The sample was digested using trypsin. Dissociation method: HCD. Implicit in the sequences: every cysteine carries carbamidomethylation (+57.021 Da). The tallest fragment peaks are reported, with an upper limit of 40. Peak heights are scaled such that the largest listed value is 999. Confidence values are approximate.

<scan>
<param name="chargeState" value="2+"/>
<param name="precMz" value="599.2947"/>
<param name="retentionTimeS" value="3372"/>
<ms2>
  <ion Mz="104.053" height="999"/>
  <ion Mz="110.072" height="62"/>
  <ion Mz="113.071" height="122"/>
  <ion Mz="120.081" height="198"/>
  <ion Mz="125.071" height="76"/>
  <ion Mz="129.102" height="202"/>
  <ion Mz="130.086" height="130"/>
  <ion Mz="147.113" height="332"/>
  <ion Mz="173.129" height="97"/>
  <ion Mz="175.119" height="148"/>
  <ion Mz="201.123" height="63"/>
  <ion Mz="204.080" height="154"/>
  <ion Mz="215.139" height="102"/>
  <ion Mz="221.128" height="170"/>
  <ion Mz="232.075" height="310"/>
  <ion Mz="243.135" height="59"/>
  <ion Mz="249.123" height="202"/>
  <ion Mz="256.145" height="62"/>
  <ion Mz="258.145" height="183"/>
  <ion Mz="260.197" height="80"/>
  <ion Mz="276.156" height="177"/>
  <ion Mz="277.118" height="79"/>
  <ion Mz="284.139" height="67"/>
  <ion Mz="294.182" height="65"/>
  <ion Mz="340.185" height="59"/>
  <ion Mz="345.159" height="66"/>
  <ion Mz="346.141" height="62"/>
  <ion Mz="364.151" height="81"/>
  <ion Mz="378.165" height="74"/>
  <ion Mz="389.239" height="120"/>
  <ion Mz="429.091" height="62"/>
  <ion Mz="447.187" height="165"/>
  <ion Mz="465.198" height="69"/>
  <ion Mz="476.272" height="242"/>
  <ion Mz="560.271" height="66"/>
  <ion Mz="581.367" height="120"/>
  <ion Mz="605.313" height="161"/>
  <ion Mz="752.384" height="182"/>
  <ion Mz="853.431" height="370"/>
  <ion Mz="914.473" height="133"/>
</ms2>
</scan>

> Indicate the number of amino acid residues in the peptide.
Its length is 10 residues.

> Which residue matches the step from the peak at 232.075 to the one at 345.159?
It works out to 113.084, which fits leucine or isoleucine (L/I) (residue mass 113.084).

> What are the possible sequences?
[+43.0058]-GMITFESIEK, 99%

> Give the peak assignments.
104.053 (imm. M), 853.431 (y7), 147.113 (y1), 232.075 (b2), 476.272 (y4), 129.102 (y1-H2O), 249.123 (int. TF), 120.081 (imm. F), 258.145 (y2-H2O), 752.384 (y6), 276.156 (y2), 221.128 (int. TF-CO), 605.313 (y5), 204.080 (a2), 130.086 (y1-NH3), 389.239 (y3), 215.139 (int. IT), 173.129 (int. SI-CO), 364.151 (int. FES), 277.118 (int. FE), 378.165 (int. TFE), 465.198 (int. TFES), 345.159 (b3), 201.123 (int. SI), 346.141 (int. FES-H2O), 243.135 (int. IE)

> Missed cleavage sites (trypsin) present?
Zero missed sites.